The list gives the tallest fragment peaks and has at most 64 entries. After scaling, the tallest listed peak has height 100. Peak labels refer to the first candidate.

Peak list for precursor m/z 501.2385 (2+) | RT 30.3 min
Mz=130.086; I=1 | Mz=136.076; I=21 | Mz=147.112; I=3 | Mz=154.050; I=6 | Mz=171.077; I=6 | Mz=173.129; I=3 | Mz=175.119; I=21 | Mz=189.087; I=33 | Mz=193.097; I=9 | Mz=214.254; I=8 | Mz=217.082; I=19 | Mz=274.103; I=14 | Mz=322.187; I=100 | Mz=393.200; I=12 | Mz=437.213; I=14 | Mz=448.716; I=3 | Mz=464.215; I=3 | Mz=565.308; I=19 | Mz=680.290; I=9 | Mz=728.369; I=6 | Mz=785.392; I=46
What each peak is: 322.187 is y2; 785.392 is y6; 189.087 is a2; 175.119 is y1; 136.076 is imm. Y; 565.308 is y4; 217.082 is b2; 437.213 is y3; 274.103 is b3; 393.200 is y6++; 680.290 is b6; 728.369 is y5; 464.215 is int. GYKD; 448.716 is y7-H2O++
Possible peptides: {"SEGYKDFR": 0.99}
Mods: none
Chemical formula: C44H64N12O15
Intensity explained: 90%
Backbone bonds with an ion: 6 of 7
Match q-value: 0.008
Termini: one end was not made by the enzyme

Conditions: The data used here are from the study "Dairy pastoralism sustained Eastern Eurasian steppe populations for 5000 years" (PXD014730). The proteins underwent trypsin digestion. The peptides were measured on Q Exactive.